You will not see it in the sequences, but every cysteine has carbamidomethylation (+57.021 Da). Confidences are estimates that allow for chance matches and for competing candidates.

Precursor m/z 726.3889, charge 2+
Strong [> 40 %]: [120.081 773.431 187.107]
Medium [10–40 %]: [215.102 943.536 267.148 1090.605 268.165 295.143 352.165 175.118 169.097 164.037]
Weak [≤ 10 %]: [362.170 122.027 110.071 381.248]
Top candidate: DVFFGIPAVLMSR (0.90)
Modifications: none | Calculated monoisotopic mass: 1450.7643 Da | Precursor mass error: -0.7 ppm | Peptide ends: one end was not made by the enzyme | Residues the ladder does not order: D1-V2, G5-I6, P7-S12
Annotated peaks:
y1 175.12
y7 773.43
y9 943.54
y10 1090.61
b2 215.10
b3 362.17
a2 187.11
internal PA 169.10
internal FF-CO 267.15
internal GIP 268.17
internal FF 295.14
internal FFG 352.17
internal IPAV 381.25
imm(F) 120.08

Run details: The biological material was derived from Rattus norvegicus. The study defines the protein composition of scent marks deposited by female rats and compares it with voided urine and clitoral gland extracts to identify the tissue origin of scent proteins. Samples come from Brown Norway and Wistar Han laboratory females and from wild-caught females, and were analysed by label-free quantitative proteomics. Conditions of this sample: method: nanoLC-MS/MS, data-dependent acquisition, label-free. Proteins were subjected to digestion with trypsin.